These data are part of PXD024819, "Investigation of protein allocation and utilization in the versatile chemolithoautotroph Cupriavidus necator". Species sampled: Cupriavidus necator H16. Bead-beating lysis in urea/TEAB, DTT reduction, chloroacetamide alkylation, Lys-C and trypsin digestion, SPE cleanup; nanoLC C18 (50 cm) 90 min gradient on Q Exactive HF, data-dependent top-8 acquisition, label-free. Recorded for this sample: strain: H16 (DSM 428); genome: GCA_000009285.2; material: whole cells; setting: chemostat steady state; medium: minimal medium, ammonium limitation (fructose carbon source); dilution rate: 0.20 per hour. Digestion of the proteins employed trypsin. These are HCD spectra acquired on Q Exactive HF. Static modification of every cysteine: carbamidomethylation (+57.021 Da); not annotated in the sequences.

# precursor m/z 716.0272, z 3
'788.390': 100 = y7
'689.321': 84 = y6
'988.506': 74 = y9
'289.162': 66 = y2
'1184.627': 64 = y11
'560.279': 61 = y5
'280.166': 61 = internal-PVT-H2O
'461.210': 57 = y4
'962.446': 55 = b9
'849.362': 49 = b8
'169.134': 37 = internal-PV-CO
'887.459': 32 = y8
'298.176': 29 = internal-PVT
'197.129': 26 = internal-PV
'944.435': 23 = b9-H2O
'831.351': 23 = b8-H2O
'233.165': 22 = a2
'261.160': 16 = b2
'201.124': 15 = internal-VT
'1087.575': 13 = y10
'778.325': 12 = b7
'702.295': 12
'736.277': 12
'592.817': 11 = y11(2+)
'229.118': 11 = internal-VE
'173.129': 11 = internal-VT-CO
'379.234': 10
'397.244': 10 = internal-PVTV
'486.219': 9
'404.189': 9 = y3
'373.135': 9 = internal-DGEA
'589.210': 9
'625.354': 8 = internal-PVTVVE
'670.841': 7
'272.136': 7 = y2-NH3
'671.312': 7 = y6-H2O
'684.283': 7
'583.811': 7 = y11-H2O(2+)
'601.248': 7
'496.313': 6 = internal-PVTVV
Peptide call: IFTDDGEAIPVTVVEVGDNR
Estimated probability: 0.99
PTMs: none
Formula: C93H148N24O34
Monoisotopic mass: 2145.0590 Da
Matched intensity: 93%
Backbone bonds with an ion: 13 of 19
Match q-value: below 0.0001
Source protein: Large ribosomal subunit protein uL3 (rplC, Q0K619)
Order taken from the database: I1-F2, T3-E7, N19-R20